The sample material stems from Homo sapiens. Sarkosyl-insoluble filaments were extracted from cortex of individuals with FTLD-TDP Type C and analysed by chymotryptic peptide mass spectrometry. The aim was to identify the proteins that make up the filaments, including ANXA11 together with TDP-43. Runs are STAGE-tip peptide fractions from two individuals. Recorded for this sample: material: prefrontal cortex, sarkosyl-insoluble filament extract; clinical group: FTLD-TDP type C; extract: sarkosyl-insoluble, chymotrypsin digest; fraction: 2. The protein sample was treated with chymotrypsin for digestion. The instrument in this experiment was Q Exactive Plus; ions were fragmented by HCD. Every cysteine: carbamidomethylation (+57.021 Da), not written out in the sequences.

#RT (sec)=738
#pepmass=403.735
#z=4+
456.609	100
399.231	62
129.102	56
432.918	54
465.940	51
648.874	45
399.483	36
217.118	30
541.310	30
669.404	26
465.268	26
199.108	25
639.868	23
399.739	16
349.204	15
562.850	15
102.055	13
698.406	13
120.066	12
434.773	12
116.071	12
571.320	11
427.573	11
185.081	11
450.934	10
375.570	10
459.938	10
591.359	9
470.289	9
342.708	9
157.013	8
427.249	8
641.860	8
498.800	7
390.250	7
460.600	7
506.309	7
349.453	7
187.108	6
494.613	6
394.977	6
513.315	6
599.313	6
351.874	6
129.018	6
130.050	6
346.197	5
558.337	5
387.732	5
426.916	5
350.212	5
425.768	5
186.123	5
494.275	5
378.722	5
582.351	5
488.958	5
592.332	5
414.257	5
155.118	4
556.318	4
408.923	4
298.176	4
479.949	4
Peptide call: LARAEKKAAGKGDVPT
Est. probability: 99%
Other contenders: -
Chemical formula: C69H122N22O22
Calculated monoisotopic mass: 1610.9104 Da
Explained intensity: 54%
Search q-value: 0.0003
Taxon: Homo sapiens
Peptide ends: one end was not made by the enzyme
Explained peaks: 102.055: y1-18, 120.066: y1, 186.123: internal GK, 199.108: y2-18, 217.118: y2, 298.176: y3-18, 375.570: b11^3, 390.250: b7-18^2, 399.231: parent-18^4, 399.483: parent-17^4, 425.768: b8-18^2, 432.918: b13^3, 434.773: b8^2, 465.940: b14^3, 470.289: b9^2, 498.800: b10^2, 513.315: a5, 541.310: b5, 562.850: b11^2, 582.351: b12-18^2, 591.359: b12^2, 639.868: b13-18^2, 648.874: b13^2, 669.404: b6, 698.406: b14^2